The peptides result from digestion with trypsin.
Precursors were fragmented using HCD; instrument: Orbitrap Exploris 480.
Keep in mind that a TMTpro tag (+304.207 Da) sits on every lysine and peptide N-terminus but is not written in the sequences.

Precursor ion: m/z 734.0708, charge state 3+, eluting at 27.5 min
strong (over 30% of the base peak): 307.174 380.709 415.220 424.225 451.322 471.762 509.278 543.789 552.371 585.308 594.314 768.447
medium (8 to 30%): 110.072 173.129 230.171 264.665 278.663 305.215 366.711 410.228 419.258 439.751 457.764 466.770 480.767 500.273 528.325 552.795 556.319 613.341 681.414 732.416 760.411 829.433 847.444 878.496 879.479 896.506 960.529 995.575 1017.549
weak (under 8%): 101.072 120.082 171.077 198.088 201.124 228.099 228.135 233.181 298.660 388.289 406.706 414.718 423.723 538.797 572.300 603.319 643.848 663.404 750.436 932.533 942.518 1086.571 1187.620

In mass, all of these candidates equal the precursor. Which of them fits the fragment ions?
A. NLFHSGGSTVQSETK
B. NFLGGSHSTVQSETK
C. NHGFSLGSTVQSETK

C, NHGFSLGSTVQSETK. The matched b and y ions number 13 for A, 11 for B and 21 for C.

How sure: high
Fragment matches:
ion	m/z
Imm-Q	101.07
Imm-H	110.07
Imm-F	120.08
int SL-28	173.13
int SL	201.12
int VQ	228.14
b2^2	278.66
b3-17^2	298.66
intact tag	305.22
b3^2	307.17
b4^2	380.71
b5-18^2	415.22
b1	419.26
b5^2	424.23
y5-18^2	439.75
y1	451.32
b6-18^2	471.76
b6^2	480.77
b7-18^2	500.27
b7^2	509.28
a2	528.33
b8-18^2	543.79
y2	552.37
b8^2	552.80
b2	556.32
b9-18^2	594.31
b9^2	603.32
b3	613.34
b10-18^2	643.85
y3-18	663.40
y3	681.41
a4	732.42
y4-18	750.44
b4	760.41
y4	768.45
b5-18	829.43
b5	847.44
y5-18	878.50
y5-17	879.48
y5	896.51
a6	932.53
b6-18	942.52
b6	960.53
y6	995.58
b7	1017.55
b8-18	1086.57
b9-18	1187.62